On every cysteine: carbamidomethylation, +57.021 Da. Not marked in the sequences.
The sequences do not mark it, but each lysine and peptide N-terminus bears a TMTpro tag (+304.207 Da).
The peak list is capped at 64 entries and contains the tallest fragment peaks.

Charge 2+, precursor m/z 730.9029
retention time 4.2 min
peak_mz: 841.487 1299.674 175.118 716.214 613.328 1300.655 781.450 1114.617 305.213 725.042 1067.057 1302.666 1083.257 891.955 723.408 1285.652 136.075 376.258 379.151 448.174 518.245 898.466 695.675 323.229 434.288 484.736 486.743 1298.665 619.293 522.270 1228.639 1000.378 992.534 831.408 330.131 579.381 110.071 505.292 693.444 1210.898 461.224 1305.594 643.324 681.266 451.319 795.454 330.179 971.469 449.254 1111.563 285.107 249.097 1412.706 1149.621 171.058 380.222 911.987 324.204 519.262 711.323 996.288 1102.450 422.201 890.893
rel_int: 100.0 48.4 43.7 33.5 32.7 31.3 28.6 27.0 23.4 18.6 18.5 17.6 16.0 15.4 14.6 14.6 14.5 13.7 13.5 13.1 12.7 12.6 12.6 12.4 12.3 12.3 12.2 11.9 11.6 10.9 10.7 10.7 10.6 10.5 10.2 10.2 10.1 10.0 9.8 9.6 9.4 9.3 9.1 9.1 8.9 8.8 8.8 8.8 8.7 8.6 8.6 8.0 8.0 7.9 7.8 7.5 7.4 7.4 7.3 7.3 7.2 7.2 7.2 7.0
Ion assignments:
y1 175.118
tag ion 305.213
b2 505.292
b6 831.408
y9 841.487
b8-H2O 971.469
Possible identities:
1) AEDGPGASLALR: 90%
Mass error: -2.9 ppm | Share of listed intensity explained: 20% | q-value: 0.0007 | Source protein: Obscurin-like protein 1 (OBSL1, O75147) | Residues: 184-195 | Neutral mass: 1459.791 Da

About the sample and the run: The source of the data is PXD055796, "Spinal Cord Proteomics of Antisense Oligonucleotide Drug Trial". The sample was obtained from Homo sapiens. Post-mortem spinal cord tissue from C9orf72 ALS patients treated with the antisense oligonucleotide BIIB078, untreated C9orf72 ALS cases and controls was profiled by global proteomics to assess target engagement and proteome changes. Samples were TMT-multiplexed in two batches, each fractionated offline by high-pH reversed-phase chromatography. Sample details: run type: fraction series; material: spinal cord tissue; extract: high-pH reversed-phase peptide fraction; fraction: 56. Protease used: trypsin. Acquisition: HCD on Orbitrap Astral.